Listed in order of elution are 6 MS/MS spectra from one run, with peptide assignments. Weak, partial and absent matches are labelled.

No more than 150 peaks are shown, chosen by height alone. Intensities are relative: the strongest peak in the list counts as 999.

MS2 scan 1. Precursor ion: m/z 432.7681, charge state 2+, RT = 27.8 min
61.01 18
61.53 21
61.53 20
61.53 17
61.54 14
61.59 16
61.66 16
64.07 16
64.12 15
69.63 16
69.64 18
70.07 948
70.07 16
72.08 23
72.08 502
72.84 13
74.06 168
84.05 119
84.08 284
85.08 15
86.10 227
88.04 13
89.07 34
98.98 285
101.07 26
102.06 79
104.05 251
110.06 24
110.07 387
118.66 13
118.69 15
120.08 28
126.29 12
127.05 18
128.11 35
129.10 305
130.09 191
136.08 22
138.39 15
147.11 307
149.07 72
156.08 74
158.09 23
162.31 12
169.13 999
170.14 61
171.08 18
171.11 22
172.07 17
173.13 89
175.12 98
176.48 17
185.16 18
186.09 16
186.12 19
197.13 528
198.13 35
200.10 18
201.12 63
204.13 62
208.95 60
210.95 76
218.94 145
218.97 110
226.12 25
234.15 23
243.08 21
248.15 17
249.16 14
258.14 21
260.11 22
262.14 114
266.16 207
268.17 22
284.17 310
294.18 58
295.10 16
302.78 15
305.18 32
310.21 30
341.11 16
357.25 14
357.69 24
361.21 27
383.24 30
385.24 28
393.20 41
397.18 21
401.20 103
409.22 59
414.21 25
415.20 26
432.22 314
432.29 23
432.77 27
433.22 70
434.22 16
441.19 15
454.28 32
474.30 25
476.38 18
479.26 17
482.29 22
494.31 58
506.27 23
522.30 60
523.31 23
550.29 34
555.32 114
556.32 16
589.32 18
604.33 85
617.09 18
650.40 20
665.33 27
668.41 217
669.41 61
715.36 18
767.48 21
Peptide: PVITAVHK, almost certain, 99%
Calculated mass: 863.5229 Da
Error: -1.4 ppm
Bond coverage: 7 of 7
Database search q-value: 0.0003
Species: Drosophila melanogaster
What each peak is: 169.13 a2 | 70.07 imm P | 197.13 b2 | 72.08 imm V | 110.07 imm H | 284.17 y2 | 147.11 y1 | 129.10 y1-H2O | 84.08 imm K-NH3 | 86.10 imm L/I | 668.41 y6 | 266.16 y2-H2O | 130.09 y1-NH3 | 74.06 imm T | 555.32 y5 | 170.14 a2 iso1 | 669.41 y6 iso1 | 409.22 int TAVH | 198.13 b2 iso1 | 454.28 y4 | 383.24 y3 | 310.21 b3 | 385.24 int VITA | 432.77 p(2+) | 171.11 int AV | 482.29 b5 | 767.48 y7 | 650.40 y6-H2O | 556.32 y5 iso1 | 85.08 imm K-NH3 iso1

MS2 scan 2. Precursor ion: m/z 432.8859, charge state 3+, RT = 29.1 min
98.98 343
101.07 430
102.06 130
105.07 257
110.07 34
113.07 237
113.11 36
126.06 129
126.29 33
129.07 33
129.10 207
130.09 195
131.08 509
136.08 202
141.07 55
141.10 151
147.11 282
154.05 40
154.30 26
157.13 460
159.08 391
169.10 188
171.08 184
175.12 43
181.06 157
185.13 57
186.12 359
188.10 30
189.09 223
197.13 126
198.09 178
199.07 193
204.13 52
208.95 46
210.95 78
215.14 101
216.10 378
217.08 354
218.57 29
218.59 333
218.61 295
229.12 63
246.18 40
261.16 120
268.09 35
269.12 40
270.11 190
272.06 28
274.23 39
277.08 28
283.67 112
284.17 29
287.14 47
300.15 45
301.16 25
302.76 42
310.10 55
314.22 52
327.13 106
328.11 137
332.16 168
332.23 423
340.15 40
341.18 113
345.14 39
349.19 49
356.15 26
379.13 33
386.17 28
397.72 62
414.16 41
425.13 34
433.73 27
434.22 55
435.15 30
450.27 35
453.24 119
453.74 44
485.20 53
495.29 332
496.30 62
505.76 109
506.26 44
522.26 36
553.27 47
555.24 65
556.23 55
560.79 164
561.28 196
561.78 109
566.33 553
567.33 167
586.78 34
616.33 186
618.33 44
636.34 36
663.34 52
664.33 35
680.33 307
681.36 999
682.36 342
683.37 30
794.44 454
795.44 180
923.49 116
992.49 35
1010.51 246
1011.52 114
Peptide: ASQSEIDAYK(+57.02)K, more likely than not, 75%
What each peak is: 681.36 y5 | 566.33 y4 | 131.08 a2 | 794.44 y6 | 101.07 imm Q | 332.23 y2 | 159.08 b2 | 216.10 int SQ | 217.08 int SE | 682.36 y5 iso1 | 495.29 y3 | 147.11 y1 | 1010.51 y8 | 189.09 int SE-CO | 129.10 y1-H2O | 136.08 imm Y | 561.28 y9-NH3(2+) | 130.09 y1-NH3 | 199.07 int SE-H2O | 270.11 b3-NH3 | 795.44 y6 iso1 | 198.09 int SQ-H2O | 567.33 y4 iso1 | 560.79 y9-H2O(2+) | 102.06 imm E | 453.24 y7-H2O(2+) | 923.49 y7 | 341.18 y5(2+) | 283.67 y4(2+) | 561.78 y9-NH3(2+) iso1 | 505.76 y8(2+) | 327.13 int QSE-H2O | 229.12 int ID | 397.72 y6(2+) | 496.30 y3 iso1 | 141.07 b2-H2O | 485.20 b5-H2O | 314.22 y2-H2O | 663.34 y5-H2O | 349.19 int YK(+57.02) | 287.14 b3 | 300.15 int IDA | 506.26 y8(2+) iso1 | 453.74 y7-H2O(2+) iso1 | 269.12 b3-H2O | 345.14 int QSE | 664.33 y5-NH3 | 992.49 y8-H2O | 188.10 int SQ-CO | 683.37 y5 iso2 | 284.17 y4(2+) iso1 | 356.15 b4-H2O

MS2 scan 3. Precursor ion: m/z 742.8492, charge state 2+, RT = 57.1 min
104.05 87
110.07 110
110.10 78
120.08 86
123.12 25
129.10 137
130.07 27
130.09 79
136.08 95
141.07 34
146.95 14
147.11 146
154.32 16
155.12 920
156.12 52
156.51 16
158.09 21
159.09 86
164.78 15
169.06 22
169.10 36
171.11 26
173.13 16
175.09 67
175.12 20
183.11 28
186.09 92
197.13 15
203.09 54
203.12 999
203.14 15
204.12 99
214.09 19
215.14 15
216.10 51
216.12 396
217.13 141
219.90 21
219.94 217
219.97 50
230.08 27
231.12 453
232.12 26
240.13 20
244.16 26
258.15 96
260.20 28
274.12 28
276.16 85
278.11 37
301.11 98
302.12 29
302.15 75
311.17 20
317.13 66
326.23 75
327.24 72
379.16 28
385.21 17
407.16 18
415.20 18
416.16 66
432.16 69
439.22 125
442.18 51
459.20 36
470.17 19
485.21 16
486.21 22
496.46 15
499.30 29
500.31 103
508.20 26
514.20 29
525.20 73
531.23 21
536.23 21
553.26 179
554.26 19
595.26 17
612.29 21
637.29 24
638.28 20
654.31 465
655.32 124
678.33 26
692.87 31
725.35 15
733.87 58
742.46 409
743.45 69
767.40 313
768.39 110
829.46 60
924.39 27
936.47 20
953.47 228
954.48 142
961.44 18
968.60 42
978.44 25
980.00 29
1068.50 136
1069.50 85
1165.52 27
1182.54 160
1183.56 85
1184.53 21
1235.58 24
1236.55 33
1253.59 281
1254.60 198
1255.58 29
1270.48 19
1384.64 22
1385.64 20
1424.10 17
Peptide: VMANDWLTNYEK at M+1, almost certain, 99%
Calculated mass: 1482.6813 Da
Bond coverage: 11 of 11
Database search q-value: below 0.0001
Species: Drosophila melanogaster
What each peak is: 203.12 a2 | 654.31 y5 | 231.12 b2 | 767.40 y6 | 1253.59 y10 | 953.47 y7 | 1254.60 y10 iso1 | 553.26 y4 | 1182.54 y9 | 147.11 y1 | 954.48 y7 iso1 | 129.10 y1-H2O | 1068.50 y8 | 439.22 y3 | 655.32 y5 iso1 | 768.39 y6 iso1 | 204.12 a2 iso1 | 301.11 int AND | 258.15 y2-H2O | 136.08 imm Y | 186.09 int AN | 104.05 imm M | 159.09 imm W | 1069.50 y8 iso1 | 276.16 y2 | 130.09 y1-NH3 | 302.15 b3 | 432.16 int MAND | 175.09 int MA-CO | 317.13 int MAN | 416.16 int NDW | 203.09 int MA | 216.10 int TN | 278.11 int NY | 1236.55 y10-NH3 | 302.12 int DW | 514.20 b5-NH3 | 274.12 int DW-CO | 379.16 int TNY | 230.08 int ND | 1165.52 y9-NH3 | 232.12 b2 iso1 | 508.20 int TNYE | 1235.58 y10-H2O | 637.29 y5-NH3 | 1384.64 y11 | 158.09 int AN-CO | 531.23 b5 | 536.23 y4-NH3 | 1385.64 y11 iso1 | 407.16 int NYE | 415.20 int DWL | 215.14 int LT | 197.13 int LT-H2O

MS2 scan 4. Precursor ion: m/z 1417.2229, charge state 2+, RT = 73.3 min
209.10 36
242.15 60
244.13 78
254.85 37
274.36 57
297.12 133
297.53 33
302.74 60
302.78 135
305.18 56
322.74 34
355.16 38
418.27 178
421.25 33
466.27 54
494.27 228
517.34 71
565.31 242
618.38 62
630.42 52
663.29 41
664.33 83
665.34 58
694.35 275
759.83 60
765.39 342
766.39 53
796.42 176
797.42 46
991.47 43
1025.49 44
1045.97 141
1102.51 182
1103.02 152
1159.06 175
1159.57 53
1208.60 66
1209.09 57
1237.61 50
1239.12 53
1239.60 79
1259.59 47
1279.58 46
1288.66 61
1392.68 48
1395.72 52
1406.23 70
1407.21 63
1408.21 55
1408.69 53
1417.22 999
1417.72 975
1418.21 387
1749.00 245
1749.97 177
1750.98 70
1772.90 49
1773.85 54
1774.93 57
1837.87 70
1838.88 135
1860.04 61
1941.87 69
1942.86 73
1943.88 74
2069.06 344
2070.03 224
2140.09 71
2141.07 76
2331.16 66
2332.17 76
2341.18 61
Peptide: TAAIHAEAPEFVQMSVEQEILVTGIK plus a sodium ion in place of a proton (+21.982 Da), site not determined, about even, 40%
What each peak is: 1417.22 p(2+) | 1417.72 p(2+) iso1 | 1418.21 p(2+) iso2 | 2069.06 y18 | 765.39 b8 | 694.35 b7 | 565.31 b6 | 494.27 b5 | 1102.51 b20(2+) | 418.27 y4 | 1159.06 b21(2+) | 1103.02 b20(2+) iso1 | 1045.97 b19(2+) | 244.13 b3 | 517.34 y5 | 2140.09 y19 | 1208.60 b22(2+) | 1209.09 b22(2+) iso1 | 466.27 a5 | 1239.12 y22(2+) | 1408.69 p-NH3(2+) | 766.39 b8 iso1 | 630.42 y6 | 1237.61 b12 | 209.10 int HA

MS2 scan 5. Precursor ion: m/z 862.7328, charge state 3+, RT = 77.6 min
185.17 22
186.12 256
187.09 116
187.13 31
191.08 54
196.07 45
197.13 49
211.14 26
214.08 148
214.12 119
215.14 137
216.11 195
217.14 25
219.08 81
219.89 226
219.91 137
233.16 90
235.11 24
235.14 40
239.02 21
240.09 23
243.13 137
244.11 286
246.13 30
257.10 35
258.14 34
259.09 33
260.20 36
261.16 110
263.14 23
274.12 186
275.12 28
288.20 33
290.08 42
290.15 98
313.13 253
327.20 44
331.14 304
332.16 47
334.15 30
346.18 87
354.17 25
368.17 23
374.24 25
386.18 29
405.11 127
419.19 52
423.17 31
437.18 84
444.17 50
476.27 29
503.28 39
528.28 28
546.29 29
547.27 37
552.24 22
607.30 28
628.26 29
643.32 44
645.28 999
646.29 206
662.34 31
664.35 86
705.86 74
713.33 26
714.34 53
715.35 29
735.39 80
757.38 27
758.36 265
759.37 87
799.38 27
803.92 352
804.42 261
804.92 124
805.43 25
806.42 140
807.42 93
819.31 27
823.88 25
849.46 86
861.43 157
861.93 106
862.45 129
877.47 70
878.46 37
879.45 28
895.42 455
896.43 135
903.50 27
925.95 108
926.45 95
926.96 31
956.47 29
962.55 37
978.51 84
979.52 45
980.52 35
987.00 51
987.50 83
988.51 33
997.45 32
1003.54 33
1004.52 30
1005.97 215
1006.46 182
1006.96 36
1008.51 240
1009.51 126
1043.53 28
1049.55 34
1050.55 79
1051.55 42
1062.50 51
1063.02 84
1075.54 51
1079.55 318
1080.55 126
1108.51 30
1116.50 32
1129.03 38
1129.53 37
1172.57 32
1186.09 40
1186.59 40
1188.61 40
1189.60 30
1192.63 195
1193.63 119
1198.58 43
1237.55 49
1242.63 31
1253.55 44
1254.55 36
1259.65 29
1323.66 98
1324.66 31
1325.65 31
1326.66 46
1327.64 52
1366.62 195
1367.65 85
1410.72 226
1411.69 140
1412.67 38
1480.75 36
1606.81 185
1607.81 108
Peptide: GWSMLC(+57.02)EDPVSMLALHIPEEDR at M+1, almost certain, 99%
Calculated mass: 2584.1760 Da
Bond coverage: 15 of 21
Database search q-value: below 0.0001
Species: Drosophila melanogaster
What each peak is: 645.28 y5 | 895.42 y7 | 803.92 y14(2+) | 1079.55 y9 | 331.14 b3 | 244.11 b2 | 758.36 y6 | 804.42 y14(2+) iso1 | 313.13 b3-H2O | 1008.51 y8 | 1005.97 y17(2+) | 646.29 y5 iso1 | 1192.63 y10 | 216.11 a2 | 274.12 int LC(+57.02) | 1606.81 y14 | 1006.46 y17(2+) iso1 | 896.43 y7 iso1 | 405.11 int C(+57.02)ED | 1009.51 y8 iso1 | 1080.55 y9 iso1 | 804.92 y14(2+) iso2 | 1193.63 y10 iso1 | 1607.81 y14 iso1 | 925.95 y16(2+) | 290.15 y2 | 1323.66 y11 | 926.45 y16(2+) iso1 | 759.37 y6 iso1 | 219.08 int SM | 191.08 int SM-CO | 419.19 y3 | 1062.50 y18(2+) | 444.17 b4-H2O | 197.13 int PV | 332.16 int SML | 290.08 int C(+57.02)E | 1006.96 y17(2+) iso2 | 259.09 int EE | 997.45 y17-NH3(2+) | 662.34 y11(2+) | 1324.66 y11 iso1 | 926.96 y16(2+) iso2 | 246.13 int LC(+57.02)-CO | 628.26 y5-NH3 | 528.28 int PVSML | 275.12 int LC(+57.02) iso1 | 211.14 int IP

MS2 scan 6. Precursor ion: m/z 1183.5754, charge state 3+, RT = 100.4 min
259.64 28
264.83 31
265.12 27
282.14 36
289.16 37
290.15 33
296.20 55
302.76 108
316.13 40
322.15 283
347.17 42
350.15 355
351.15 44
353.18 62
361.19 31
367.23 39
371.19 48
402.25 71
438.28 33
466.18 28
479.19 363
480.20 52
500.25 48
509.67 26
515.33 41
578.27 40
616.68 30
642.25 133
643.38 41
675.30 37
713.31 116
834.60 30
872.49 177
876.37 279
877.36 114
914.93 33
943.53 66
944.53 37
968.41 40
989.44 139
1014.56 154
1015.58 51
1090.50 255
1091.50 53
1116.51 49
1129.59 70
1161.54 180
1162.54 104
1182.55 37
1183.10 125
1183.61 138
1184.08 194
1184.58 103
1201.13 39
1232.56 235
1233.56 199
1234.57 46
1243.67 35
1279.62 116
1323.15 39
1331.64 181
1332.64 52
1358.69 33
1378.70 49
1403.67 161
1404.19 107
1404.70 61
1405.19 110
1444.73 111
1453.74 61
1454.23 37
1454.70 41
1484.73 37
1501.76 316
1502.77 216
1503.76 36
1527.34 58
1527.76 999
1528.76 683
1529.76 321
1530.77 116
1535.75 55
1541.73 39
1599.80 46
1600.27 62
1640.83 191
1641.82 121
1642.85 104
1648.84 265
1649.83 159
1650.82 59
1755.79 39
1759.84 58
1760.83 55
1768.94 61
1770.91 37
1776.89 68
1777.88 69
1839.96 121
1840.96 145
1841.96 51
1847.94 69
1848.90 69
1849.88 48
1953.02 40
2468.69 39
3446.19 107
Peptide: YWEYVYEDSMDLIAKLPVVAATIYC(+57.02)NTYR at M+2, almost certain, 99%
Calculated mass: 3545.6887 Da
Bond coverage: 16 of 28
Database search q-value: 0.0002
What each peak is: 1527.76 y13 | 1528.76 y13 iso1 | 479.19 b3 | 350.15 b2 | 1529.76 y13 iso2 | 322.15 a2 | 876.37 y6 | 1090.50 y8 | 1232.56 y10 | 1233.56 y10 iso1 | 1640.83 y14 | 1331.64 y11 | 1161.54 y9 | 1403.67 y24(2+) | 1840.96 y16 iso1 | 989.44 y7 | 642.25 b4 | 1839.96 y16 | 1641.82 y14 iso1 | 1279.62 b22(2+) | 713.31 y5 | 1530.77 y13 iso3 | 877.36 y6 iso1 | 1444.73 y25-NH3(2+) | 1162.54 y9 iso1 | 1768.94 y15 | 296.20 int PVV | 1091.50 y8 iso1 | 480.20 b3 iso1 | 1332.64 y11 iso1 | 1841.96 y16 iso2 | 1234.57 y10 iso2 | 351.15 b2 iso1 | 1953.02 y17 | 367.23 int PVVA | 265.12 int TY

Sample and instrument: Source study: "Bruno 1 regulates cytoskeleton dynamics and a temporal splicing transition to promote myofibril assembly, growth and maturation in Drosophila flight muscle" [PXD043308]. Species: Drosophila melanogaster. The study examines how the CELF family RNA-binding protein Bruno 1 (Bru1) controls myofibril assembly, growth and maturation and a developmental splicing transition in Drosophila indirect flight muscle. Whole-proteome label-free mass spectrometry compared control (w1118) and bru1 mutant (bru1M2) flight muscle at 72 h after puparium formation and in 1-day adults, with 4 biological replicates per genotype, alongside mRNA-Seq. Experimental condition: material: flight muscle. Cleavage enzyme: trypsin. Mass spectrometer: Q Exactive HF. Fragmentation method: HCD.